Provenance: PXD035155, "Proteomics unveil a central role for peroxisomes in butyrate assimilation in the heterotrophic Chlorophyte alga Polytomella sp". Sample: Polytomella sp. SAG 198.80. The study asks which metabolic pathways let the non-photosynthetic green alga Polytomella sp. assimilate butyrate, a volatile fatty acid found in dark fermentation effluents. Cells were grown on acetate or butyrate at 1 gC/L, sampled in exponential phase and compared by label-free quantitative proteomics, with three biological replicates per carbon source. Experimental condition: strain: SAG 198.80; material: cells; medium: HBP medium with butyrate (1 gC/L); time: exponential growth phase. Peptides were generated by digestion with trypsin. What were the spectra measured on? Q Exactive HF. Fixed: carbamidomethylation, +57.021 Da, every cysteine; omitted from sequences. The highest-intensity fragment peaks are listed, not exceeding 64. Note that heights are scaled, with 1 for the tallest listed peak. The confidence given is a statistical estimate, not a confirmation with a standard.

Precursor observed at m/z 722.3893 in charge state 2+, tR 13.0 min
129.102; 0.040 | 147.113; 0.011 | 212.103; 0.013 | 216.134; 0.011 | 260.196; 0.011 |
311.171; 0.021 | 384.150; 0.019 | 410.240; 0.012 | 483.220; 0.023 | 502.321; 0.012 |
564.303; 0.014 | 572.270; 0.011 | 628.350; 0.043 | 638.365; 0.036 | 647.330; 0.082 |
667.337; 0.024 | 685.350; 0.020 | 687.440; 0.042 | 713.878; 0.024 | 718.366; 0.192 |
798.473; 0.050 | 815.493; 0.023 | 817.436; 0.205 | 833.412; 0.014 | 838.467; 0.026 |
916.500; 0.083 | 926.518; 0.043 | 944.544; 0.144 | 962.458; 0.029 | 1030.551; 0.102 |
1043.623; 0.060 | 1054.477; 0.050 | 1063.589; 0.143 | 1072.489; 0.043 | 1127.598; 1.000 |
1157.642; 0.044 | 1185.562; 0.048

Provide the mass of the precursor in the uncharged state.
Neutral mass: 1442.764 Da; formula: (m/z − 1.00728) × 2.

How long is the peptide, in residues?
14 residues long.

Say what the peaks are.
212.103 (PN internal), 216.134 (SK internal), 311.171 (PNV internal), 410.240 (PNVV internal), 564.303 (y11(2+)), 628.350 (y12(2+)), 647.330 (y6), 713.878 (parent-17(2+)), 718.366 (y7), 817.436 (y8), 916.500 (y9), 1030.551 (y10), 1127.598 (y11)

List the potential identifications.
TSKPNVVAGAICAR
Certainty: 99%
Next best: none